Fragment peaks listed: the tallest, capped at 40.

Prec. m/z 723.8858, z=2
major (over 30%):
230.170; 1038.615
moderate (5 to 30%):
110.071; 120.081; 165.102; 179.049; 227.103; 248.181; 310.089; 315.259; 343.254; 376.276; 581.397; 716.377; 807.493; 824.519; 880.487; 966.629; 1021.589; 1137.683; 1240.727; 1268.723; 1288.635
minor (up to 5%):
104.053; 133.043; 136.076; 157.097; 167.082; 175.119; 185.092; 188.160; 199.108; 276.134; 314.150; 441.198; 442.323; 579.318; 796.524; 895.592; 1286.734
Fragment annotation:
* 179.05 = y1
* 310.09 = y2
* 343.25 = b1
* 442.32 = b2
* 824.52 = b5
* 1038.62 = b7
* 1137.68 = b8
* 1268.72 = b9
* 581.40 = b3-NH3
* 807.49 = b5-NH3
* 1021.59 = b7-NH3
* 315.26 = a1
* 796.52 = a5
* 1240.73 = a9
* 199.11 = int(PE-CO)
* 227.10 = int(PE)
* 441.20 = int(PEVD)
* 104.05 = imm(M)
* 133.04 = imm(C(cam))
* 230.17 = whole tag
Suggested sequence: (+229.16)-LVRPEVDVMC(+57.02) - firm
Mods: a TMT 6/10/11-plex tag on the N-terminus and carbamidomethylation on C10
Formula: C59[13C]4H108N15[15N]O18S2
Theoretical neutral mass: 1445.7573 Da
Error: -0.2 ppm
Explained intensity: 62%
Backbone bonds with an ion: 6 of 9
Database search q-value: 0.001
Protein match: Albumin (ALB, P02768)
Protein positions: 139-148
Organism: Homo sapiens
Neutral mass: 1445.757 Da
Cleavage: one end was not made by the enzyme

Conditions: Derived from Homo sapiens. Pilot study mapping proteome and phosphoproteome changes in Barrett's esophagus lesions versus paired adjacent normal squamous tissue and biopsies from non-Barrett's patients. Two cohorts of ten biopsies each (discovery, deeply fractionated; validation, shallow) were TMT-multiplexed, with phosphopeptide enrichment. Experimental condition: material: esophageal biopsy; multiplexed: Barrett's esophagus, paired adjacent normal and non-Barrett's control biopsies. Protease: trypsin. These spectra were measured on Q Exactive HF-X. The software merged each recognised isotope cluster into one peak at charge 1.